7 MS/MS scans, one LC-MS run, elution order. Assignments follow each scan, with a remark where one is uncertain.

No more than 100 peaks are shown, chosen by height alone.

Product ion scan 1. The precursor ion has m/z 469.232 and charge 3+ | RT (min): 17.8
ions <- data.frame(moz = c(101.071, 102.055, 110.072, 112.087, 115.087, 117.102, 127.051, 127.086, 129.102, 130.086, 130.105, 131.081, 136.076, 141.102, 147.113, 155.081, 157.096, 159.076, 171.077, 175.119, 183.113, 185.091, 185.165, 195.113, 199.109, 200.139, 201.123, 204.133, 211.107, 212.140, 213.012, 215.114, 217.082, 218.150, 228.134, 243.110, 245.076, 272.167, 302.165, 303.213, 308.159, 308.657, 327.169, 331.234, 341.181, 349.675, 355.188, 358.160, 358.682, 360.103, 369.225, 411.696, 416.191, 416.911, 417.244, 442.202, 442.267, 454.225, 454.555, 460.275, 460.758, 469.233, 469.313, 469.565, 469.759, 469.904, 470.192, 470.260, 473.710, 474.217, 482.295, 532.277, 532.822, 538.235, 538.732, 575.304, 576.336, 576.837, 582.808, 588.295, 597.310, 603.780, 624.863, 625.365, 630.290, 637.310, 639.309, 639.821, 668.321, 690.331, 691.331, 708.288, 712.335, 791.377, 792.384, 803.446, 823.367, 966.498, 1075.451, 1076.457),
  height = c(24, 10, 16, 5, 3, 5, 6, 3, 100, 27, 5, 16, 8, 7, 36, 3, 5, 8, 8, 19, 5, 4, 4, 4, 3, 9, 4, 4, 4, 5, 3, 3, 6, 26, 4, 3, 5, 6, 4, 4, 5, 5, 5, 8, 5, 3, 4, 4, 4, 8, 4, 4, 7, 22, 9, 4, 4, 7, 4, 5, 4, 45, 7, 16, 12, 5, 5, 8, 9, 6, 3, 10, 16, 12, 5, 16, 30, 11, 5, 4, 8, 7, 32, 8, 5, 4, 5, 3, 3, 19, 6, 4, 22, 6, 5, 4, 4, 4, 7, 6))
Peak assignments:
| m/z | ion |
|---|---|
| 147.113 | y1 +K |
| 218.150 | y2 +A |
| 331.234 | y3 +I |
| 460.275 | y4 +E |
| 575.304 | y5 +D |
| 690.331 | y6 +D |
| 791.377 | y7 +T |
| 639.309 | y11++ |
| 308.159 | b5++ |
| 358.682 | b6++ +T |
| 416.191 | b7++ +D |
| 473.710 | b8++ +D |
| 1075.451 | b9 +E |
| 538.235 | b9++ |
| 630.290 | b11++ +IA |
| 129.102 | y1-H2O |
| 130.086 | y1-NH3 |
| 200.139 | y2-H2O |
| 201.123 | y2-NH3 |
| 442.267 | y4-H2O |
| 349.675 | b6-H2O++ |
| 101.071 | a1 |
| 469.233 | precursor+++ |
| 358.160 | DEI internal |
| 360.103 | DDE internal |
| 102.055 | E immonium |
| 130.105 | y1-H2O 13C |
| 469.565 | precursor+++ 13C |
| 469.904 | precursor+++ 13C2 |
| 538.732 | b9++ 13C |
| 691.331 | y6 13C |
| 792.384 | y7 13C |
| 1076.457 | b9 13C |
Possible sequences:
1. [+57.0215]-AKKDDTDDEIAK: 45%
2. AKK[+57.0215]DDTDDEIAK: 15%
3. AK[+57.0215]KDDTDDEIAK: 10%
4. AKKDD[+57.0215]TDDEIAK: 5%
These differ only in where the modification sits.

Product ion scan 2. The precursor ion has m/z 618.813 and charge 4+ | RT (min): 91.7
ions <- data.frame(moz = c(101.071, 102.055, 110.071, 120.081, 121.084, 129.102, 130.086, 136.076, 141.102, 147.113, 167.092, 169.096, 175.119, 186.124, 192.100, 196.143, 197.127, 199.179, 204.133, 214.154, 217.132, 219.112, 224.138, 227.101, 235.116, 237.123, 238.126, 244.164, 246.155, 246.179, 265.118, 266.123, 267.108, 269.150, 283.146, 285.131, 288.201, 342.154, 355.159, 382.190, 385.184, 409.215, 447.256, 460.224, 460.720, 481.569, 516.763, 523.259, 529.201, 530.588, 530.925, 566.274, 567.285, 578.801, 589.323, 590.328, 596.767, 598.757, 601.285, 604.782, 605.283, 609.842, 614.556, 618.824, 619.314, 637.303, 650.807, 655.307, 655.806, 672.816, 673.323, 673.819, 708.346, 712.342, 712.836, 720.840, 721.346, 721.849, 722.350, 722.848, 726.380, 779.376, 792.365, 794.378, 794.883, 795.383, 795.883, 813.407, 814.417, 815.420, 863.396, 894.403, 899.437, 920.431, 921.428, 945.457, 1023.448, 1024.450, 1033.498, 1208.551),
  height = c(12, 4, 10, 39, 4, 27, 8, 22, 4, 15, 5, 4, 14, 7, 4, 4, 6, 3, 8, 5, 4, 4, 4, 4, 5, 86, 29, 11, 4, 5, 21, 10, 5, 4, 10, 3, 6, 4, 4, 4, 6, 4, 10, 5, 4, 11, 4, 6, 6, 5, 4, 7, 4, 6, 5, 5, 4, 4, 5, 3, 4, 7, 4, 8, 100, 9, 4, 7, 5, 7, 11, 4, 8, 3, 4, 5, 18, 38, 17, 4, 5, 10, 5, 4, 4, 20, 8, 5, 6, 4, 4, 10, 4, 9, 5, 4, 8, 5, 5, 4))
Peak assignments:
| m/z | ion |
|---|---|
| 175.119 | y1 +R |
| 246.155 | y2 +A |
| 409.215 | y3 +Y |
| 523.259 | y4 +N |
| 637.303 | y5 +N |
| 708.346 | y6 +A |
| 779.376 | y7 +A |
| 894.403 | y8 +D |
| 1023.448 | y9 +E |
| 1208.551 | y11 +GK |
| 604.782 | y11++ |
| 655.307 | y12++ +T |
| 945.457 | y17++ |
| 224.138 | b2-H2O |
| 566.274 | b4-NH3 |
| 283.146 | b4-H2O++ |
| 792.365 | b6-NH3 |
| 920.431 | b7-NH3 |
| 460.224 | b7-H2O++ |
| 460.720 | b7-NH3++ |
| 1033.498 | b8-NH3 |
| 516.763 | b8-H2O++ |
| 101.071 | a1 |
| 214.154 | a2 |
| 614.556 | precursor-NH3++++ |
| 355.159 | PEQ internal |
| 102.055 | E immonium |
| 110.071 | H immonium |
| 120.081 | F immonium |
| 136.076 | Y immonium |
| 121.084 | F immonium 13C |
| 605.283 | y11++ 13C |
| 655.806 | y12++ 13C |
| 921.428 | b7-NH3 13C |
| 1024.450 | y9 13C |
Possible sequences:
1. QLFH[+57.0215]PEQLITGKEDAANNYAR: 70%

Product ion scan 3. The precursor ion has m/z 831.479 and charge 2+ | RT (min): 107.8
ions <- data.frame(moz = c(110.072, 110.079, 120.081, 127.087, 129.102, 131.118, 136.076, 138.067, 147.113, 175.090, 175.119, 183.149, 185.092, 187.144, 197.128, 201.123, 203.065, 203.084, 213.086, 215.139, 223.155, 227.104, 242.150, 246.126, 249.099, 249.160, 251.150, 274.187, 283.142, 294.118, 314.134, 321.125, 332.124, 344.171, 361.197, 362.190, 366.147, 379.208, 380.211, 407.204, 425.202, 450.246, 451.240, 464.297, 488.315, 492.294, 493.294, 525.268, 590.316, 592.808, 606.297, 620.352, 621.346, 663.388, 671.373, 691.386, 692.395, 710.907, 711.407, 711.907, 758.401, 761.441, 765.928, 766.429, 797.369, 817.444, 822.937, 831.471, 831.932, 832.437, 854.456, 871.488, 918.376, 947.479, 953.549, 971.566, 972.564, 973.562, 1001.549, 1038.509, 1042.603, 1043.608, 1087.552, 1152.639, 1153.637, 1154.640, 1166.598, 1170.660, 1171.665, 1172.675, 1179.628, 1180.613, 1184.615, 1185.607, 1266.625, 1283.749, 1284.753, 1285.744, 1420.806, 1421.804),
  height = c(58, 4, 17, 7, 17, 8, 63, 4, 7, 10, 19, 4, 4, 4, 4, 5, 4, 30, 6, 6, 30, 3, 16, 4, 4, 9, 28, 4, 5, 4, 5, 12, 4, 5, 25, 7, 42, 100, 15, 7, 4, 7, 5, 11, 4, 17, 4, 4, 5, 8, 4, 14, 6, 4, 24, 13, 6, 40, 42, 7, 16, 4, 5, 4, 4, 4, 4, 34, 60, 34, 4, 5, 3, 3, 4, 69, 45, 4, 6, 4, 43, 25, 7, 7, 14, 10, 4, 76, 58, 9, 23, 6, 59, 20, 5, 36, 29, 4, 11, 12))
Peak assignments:
| m/z | ion |
|---|---|
| 175.119 | y1 +R |
| 274.187 | y2 +V |
| 488.315 | y4 +TL |
| 971.566 | y8 |
| 1042.603 | y9 +A |
| 1170.660 | y10 +Q |
| 1283.749 | y11 +I |
| 1420.806 | y12 +H |
| 710.907 | y12++ |
| 242.150 | b2 +LQ |
| 379.208 | b3 +H |
| 492.294 | b4 +I |
| 620.352 | b5 +Q |
| 691.386 | b6 +A |
| 953.549 | y8-H2O |
| 1153.637 | y10-NH3 |
| 765.928 | y13-H2O++ |
| 361.197 | b3-H2O |
| 464.297 | a4 |
| 187.144 | TL-CO internal |
| 197.128 | TL-H2O internal |
| 201.123 | LS internal |
| 215.139 | TL internal |
| 223.155 | HI-CO internal |
| 251.150 | HI internal |
| 450.246 | HIQA internal |
| 110.072 | H immonium |
| 380.211 | b3 13C |
| 493.294 | b4 13C |
| 692.395 | b6 13C |
| 711.407 | y12++ 13C |
| 711.907 | y12++ 13C2 |
| 766.429 | y13-H2O++ 13C |
| 972.564 | y8 13C |
| 973.562 | y8 13C2 |
| 1043.608 | y9 13C |
| 1154.640 | y10-NH3 13C |
| 1171.665 | y10 13C |
| 1172.675 | y10 13C2 |
| 1284.753 | y11 13C |
| 1421.804 | y12 13C |
Possible sequences:
1. LQHIQAPLSWTLVR: 99%
Elemental formula: C77H124N22O19

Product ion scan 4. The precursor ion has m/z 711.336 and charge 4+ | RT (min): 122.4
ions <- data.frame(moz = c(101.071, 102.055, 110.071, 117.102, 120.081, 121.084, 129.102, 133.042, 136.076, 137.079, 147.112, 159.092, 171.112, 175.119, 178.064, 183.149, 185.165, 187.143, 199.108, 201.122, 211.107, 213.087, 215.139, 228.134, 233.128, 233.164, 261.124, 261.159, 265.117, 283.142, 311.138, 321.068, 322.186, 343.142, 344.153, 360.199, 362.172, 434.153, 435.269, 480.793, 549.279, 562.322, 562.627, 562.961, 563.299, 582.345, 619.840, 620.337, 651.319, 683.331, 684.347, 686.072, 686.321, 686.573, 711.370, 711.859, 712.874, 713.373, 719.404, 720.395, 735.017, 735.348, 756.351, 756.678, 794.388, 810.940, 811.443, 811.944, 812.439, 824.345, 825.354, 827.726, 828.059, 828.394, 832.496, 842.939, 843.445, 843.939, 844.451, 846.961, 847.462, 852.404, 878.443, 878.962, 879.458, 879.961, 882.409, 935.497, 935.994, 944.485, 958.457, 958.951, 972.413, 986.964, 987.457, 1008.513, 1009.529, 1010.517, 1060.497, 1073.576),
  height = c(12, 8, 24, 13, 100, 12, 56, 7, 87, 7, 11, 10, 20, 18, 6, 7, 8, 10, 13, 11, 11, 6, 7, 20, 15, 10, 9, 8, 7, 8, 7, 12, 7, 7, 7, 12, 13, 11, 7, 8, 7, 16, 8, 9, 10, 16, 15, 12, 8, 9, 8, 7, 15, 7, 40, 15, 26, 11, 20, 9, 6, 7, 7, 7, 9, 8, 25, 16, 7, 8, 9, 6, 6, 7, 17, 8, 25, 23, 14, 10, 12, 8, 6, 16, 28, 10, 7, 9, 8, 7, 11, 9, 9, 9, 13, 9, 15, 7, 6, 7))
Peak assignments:
| m/z | ion |
|---|---|
| 175.119 | y1 +R |
| 322.186 | y2 +F |
| 435.269 | y3 +I |
| 582.345 | y4 +F |
| 719.404 | y5 +H |
| 360.199 | y5++ |
| 832.496 | y6 +L |
| 480.793 | y7++ +K |
| 562.322 | y8++ +Y |
| 619.840 | y9++ +D |
| 684.347 | y10++ +E |
| 852.404 | y13++ +KC[+47.9847]G |
| 958.457 | y15++ +PD |
| 986.964 | y16++ +G |
| 1060.497 | y17++ +F |
| 756.351 | y18+++ +M[+15.9949] |
| 827.726 | y20+++ +TI |
| 686.072 | y22++++ +PY |
| 199.108 | b2 +TP |
| 362.172 | b3 +Y |
| 344.153 | b3-H2O |
| 171.112 | a2 |
| 102.055 | E immonium |
| 110.071 | H immonium |
| 120.081 | F immonium |
| 136.076 | Y immonium |
| 121.084 | F immonium 13C |
| 137.079 | Y immonium 13C |
| 620.337 | y9++ 13C |
| 686.321 | y22++++ 13C |
| 686.573 | y22++++ 13C2 |
| 828.059 | y20+++ 13C |
| 828.394 | y20+++ 13C2 |
| 958.951 | y15++ 13C |
| 987.457 | y16++ 13C |
Possible sequences:
1. TPYTIM[+15.9949]FGPDKC[+47.9847]GEDYKLHFIFR: 85%
Elemental formula: C130H188N30O38S2

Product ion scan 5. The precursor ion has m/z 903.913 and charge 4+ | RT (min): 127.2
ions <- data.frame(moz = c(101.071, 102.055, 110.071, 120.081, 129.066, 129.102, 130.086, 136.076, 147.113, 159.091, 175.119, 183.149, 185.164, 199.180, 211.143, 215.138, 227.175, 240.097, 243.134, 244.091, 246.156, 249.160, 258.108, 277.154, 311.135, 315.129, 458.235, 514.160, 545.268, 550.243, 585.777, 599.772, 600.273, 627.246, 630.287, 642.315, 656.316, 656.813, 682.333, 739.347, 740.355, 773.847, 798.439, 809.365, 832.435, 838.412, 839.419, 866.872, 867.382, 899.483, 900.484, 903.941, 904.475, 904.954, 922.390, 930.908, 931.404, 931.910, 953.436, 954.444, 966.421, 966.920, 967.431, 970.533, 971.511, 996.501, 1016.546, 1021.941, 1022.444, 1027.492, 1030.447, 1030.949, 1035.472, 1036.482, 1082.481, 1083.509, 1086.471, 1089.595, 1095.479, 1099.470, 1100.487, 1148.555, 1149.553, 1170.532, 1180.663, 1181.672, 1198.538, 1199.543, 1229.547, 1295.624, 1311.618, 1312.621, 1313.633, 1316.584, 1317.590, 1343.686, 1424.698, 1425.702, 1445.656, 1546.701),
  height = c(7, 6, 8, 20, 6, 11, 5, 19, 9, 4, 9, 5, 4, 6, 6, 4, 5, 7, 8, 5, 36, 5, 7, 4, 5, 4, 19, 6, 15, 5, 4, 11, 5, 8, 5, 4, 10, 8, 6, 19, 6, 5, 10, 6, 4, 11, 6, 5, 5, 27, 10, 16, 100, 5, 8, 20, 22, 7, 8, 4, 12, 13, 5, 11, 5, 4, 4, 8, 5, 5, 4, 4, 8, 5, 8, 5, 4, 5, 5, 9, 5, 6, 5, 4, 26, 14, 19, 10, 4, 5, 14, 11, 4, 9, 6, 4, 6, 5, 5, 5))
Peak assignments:
| m/z | ion |
|---|---|
| 175.119 | y1 +R |
| 246.156 | y2 +A |
| 458.235 | y4 +PD |
| 545.268 | y5 +S |
| 682.333 | y6 +H |
| 739.347 | y7 +G |
| 838.412 | y8 +V |
| 953.436 | y9 +D |
| 1082.481 | y10 +E |
| 1229.547 | y11 +F |
| 1316.584 | y12 +S |
| 1546.701 | y14 +TE |
| 773.847 | y14++ |
| 809.365 | y15++ +A |
| 866.872 | y16++ +D |
| 930.908 | y18++ +GA |
| 966.421 | y19++ +A |
| 1030.447 | y20++ +Q |
| 1099.470 | b10 |
| 550.243 | b10++ |
| 1198.538 | b11 +V |
| 599.772 | b11++ |
| 1311.618 | b12 +L |
| 656.316 | b12++ |
| 1424.698 | b13 +L |
| 922.390 | y18-NH3++ |
| 1021.941 | y20-NH3++ |
| 1086.471 | y21-NH3++ |
| 129.066 | AG internal |
| 199.180 | LL-CO internal |
| 215.138 | LE-CO internal |
| 227.175 | LL internal |
| 240.097 | EQ-H2O internal |
| 243.134 | LE internal |
| 244.091 | GGE internal |
| 258.108 | EQ internal |
| 315.129 | AGAD internal |
| 101.071 | Q immonium |
| 102.055 | E immonium |
| 110.071 | H immonium |
| 120.081 | F immonium |
| 600.273 | b11++ 13C |
| 656.813 | b12++ 13C |
| 740.355 | y7 13C |
| 839.419 | y8 13C |
| 931.404 | y18++ 13C |
| 931.910 | y18++ 13C2 |
| 954.444 | y9 13C |
| 966.920 | y19++ 13C |
| 1022.444 | y20-NH3++ 13C |
| 1030.949 | y20++ 13C |
| 1199.543 | b11 13C |
| 1312.621 | b12 13C |
| 1313.633 | b12 13C2 |
| 1317.590 | y12 13C |
| 1425.702 | b13 13C |
Possible sequences:
1. FLSEHP[+15.9949]GGEEVLLEQAGADATESFEDVGHSPDAR: 40%
2. FLSEH[+15.9949]PGGEEVLLEQAGADATESFEDVGHSPDAR: 25%
These differ only in where the modification sits.

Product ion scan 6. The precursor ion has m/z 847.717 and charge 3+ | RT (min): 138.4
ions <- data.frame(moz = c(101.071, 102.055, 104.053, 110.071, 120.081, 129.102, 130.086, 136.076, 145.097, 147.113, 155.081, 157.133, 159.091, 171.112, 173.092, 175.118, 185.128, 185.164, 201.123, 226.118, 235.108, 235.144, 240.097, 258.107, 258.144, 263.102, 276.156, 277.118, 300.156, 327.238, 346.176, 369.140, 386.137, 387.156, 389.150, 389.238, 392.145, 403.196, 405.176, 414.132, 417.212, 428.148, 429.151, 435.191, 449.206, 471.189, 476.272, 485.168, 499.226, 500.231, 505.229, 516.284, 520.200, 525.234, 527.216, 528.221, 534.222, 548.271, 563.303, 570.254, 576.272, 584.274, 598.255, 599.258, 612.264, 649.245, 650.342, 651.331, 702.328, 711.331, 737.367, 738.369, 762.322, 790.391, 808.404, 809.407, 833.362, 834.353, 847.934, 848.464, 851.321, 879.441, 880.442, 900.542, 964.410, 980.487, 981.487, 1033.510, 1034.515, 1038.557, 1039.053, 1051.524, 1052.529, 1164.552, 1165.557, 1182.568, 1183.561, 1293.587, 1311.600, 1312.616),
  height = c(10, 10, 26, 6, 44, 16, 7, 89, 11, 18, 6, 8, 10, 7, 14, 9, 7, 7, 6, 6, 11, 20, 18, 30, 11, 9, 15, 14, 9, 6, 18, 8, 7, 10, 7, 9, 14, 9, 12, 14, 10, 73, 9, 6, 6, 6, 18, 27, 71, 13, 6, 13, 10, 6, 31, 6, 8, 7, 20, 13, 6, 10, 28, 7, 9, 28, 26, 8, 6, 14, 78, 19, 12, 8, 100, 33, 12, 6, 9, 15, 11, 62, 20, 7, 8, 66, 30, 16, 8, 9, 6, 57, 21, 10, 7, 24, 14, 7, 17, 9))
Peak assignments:
| m/z | ion |
|---|---|
| 147.113 | y1 +K |
| 276.156 | y2 +E |
| 389.238 | y3 +L |
| 476.272 | y4 +S |
| 563.303 | y5 +S |
| 650.342 | y6 +S |
| 737.367 | y7 +S |
| 808.404 | y8 +A |
| 879.441 | y9 +A |
| 980.487 | y10 +T |
| 1051.524 | y11 +A |
| 1182.568 | y12 +M |
| 1311.600 | y13 +E |
| 428.148 | b3 +LC[+47.9847]Y |
| 527.216 | b4 +V |
| 598.255 | b5 +A |
| 711.331 | b6 +L |
| 129.102 | y1-H2O |
| 130.086 | y1-NH3 |
| 258.144 | y2-H2O |
| 790.391 | y8-H2O |
| 1033.510 | y11-H2O |
| 1164.552 | y12-H2O |
| 1293.587 | y13-H2O |
| 570.254 | a5 |
| 145.097 | AT-CO internal |
| 155.081 | AT-H2O internal |
| 157.133 | AL-CO internal |
| 171.112 | VA internal |
| 173.092 | AT internal |
| 185.128 | AL internal |
| 201.123 | SL internal |
| 235.108 | DF-CO internal |
| 240.097 | EQ-H2O internal |
| 258.107 | EQ internal |
| 263.102 | DF internal |
| 277.118 | FE internal |
| 300.156 | ALD internal |
| 389.150 | QEM internal |
| 392.145 | DFE internal |
| 405.176 | FEQ internal |
| 414.132 | C[+47.9847]YV internal |
| 485.168 | C[+47.9847]YVA internal |
| 505.229 | LDFE internal |
| 520.200 | DFEQ internal |
| 534.222 | FEQE internal |
| 101.071 | Q immonium |
| 102.055 | E immonium |
| 104.053 | M immonium |
| 120.081 | F immonium |
| 136.076 | Y immonium |
| 429.151 | b3 13C |
| 528.221 | b4 13C |
| 599.258 | b5 13C |
| 738.369 | y7 13C |
| 809.407 | y8 13C |
| 880.442 | y9 13C |
| 981.487 | y10 13C |
| 1034.515 | y11-H2O 13C |
| 1052.529 | y11 13C |
| 1165.557 | y12-H2O 13C |
Possible sequences:
1. LC[+47.9847]YVALDFEQEMATAASSSSLEK: 90%
Elemental formula: C107H169N25O42S2

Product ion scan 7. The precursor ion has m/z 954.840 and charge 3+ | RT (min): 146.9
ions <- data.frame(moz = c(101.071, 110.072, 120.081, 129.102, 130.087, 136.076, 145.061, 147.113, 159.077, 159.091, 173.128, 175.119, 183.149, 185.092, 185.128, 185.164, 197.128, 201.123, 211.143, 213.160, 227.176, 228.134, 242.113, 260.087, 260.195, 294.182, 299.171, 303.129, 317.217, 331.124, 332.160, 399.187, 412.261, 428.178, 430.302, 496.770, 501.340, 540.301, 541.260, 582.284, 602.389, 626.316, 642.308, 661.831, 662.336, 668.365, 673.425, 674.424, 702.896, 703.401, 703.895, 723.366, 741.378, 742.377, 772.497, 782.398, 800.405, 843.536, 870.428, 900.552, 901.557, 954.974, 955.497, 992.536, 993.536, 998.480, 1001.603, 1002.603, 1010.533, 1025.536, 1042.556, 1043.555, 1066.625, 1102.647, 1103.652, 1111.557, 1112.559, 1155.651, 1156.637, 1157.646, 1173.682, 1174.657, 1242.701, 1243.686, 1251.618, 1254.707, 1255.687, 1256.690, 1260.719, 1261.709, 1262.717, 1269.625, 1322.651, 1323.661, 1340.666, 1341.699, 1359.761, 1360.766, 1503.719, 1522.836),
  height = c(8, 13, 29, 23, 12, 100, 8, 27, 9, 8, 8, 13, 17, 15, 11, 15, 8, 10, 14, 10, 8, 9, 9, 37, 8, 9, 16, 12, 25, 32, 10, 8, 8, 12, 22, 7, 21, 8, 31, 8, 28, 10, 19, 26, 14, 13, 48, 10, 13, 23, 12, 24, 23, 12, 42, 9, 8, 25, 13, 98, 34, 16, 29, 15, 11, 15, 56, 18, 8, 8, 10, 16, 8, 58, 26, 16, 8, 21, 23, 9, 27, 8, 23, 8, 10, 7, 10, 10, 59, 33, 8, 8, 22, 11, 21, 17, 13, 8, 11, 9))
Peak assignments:
| m/z | ion |
|---|---|
| 147.113 | y1 +K |
| 260.195 | y2 +L |
| 317.217 | y3 +G |
| 430.302 | y4 +L |
| 501.340 | y5 +A |
| 602.389 | y6 +T |
| 673.425 | y7 +A |
| 772.497 | y8 +V |
| 843.536 | y9 +A |
| 900.552 | y10 +G |
| 1001.603 | y11 +T |
| 1102.647 | y12 +T |
| 1173.682 | y13 +A |
| 1260.719 | y14 +S |
| 1522.836 | y16 +YV |
| 145.061 | b2 +SG |
| 260.087 | b3 +D |
| 331.124 | b4 +A |
| 428.178 | b5 +P |
| 541.260 | b6 +I |
| 642.308 | b7 +T |
| 741.378 | b8 +V |
| 870.428 | b9 +Q[+0.9840] |
| 998.480 | b10 +Q |
| 1111.557 | b11 +L |
| 1269.625 | b13 +GT |
| 1340.666 | b14 +A |
| 1503.719 | b15 +Y |
| 129.102 | y1-H2O |
| 130.087 | y1-NH3 |
| 1242.701 | y14-H2O |
| 1243.686 | y14-NH3 |
| 723.366 | b8-H2O |
| 1251.618 | b13-H2O |
| 1322.651 | b14-H2O |
| 303.129 | a4 |
| 159.077 | GT internal |
| 173.128 | TV-CO internal |
| 183.149 | PI-CO internal |
| 185.128 | AL internal |
| 201.123 | TV internal |
| 211.143 | PI internal |
| 228.134 | GAV internal |
| 299.171 | QLG internal |
| 540.301 | PITVQ[+0.9840] internal |
| 668.365 | PITVQ[+0.9840]Q internal |
| 101.071 | Q immonium |
| 136.076 | Y immonium |
| 674.424 | y7 13C |
| 742.377 | b8 13C |
| 901.557 | y10 13C |
| 1002.603 | y11 13C |
| 1103.652 | y12 13C |
| 1112.559 | b11 13C |
| 1323.661 | b14-H2O 13C |
Possible sequences:
1. SGDAPITVQ[+0.9840]QLGTAYVSATTGAVATALGLK: 85%
2. SGDAPITVQQ[+0.9840]LGTAYVSATTGAVATALGLK: 10%
These differ only in where the modification sits.
Elemental formula: C125H208N32O44

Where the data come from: Sample organism: Mus musculus. Experimental condition: genotype: wild type; material: lung; extract: integral membrane fraction (carbonate-extracted); time: adult. enzyme=trypsin.